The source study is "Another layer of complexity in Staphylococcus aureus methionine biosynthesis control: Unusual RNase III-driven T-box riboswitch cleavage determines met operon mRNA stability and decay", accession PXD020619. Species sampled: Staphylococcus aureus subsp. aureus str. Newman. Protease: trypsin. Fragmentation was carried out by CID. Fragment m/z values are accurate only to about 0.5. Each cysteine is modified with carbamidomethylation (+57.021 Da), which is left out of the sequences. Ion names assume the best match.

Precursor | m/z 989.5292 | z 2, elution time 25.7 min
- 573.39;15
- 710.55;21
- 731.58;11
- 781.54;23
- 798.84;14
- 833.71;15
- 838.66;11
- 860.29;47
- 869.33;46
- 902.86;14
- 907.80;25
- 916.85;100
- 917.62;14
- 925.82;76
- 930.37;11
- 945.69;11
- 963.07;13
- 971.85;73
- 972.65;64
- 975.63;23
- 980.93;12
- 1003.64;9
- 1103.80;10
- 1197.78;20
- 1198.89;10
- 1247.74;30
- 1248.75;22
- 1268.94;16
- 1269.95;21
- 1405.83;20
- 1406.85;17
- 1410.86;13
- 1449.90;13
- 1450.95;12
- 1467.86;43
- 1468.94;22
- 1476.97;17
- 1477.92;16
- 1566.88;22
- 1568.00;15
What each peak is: 573.39 (y(5)); 710.55 (y(6)); 781.54 (y(7)); 975.63 (y(9)); 1103.80 (y(10)); 1247.74 (y(12)); 1410.86 (y(13)); 1467.86 (y(14)); 1566.88 (y(15)); 833.71 (y(16)++); 869.33 (y(17)++); 925.82 (y(18)++); 731.58 (b(7)); 1003.64 (b(10)); 1197.78 (b(12)); 1405.83 (b(14)); 1476.97 (b(15)); 1449.90 (y(14)-H2O); 860.29 (b(17)++ or y(17)-H2O++); 916.85 (b(18)++ or y(18)-H2O++); 980.93 (precursor-H2O++); 1198.89 (b(12) M+1); 1248.75 (y(12) M+1); 1406.85 (b(14) M+1); 1450.95 (y(14)-H2O M+1); 1468.94 (y(14) M+1); 1477.92 (b(15) M+1); 1568.00 (y(15) M+1)
Candidates, best first:
- KIAVVGYGSQGHAHAQNLK, 90%
Mods: none
Molecular formula: C87H140N28O25
Monoisotopic mass: 1977.0544 Da
Precursor error: -5.4 ppm
Intensity explained: 71%
Bonds covered: 13 of 18
Protein match: Ketol-acid reductoisomerase (NADP(+)) (ilvC, A6QIQ2)
Species: Staphylococcus aureus
Neutral mass: 1977.044 Da
Stretches of unproven order: G8-S9, G11-H12, Q16-K19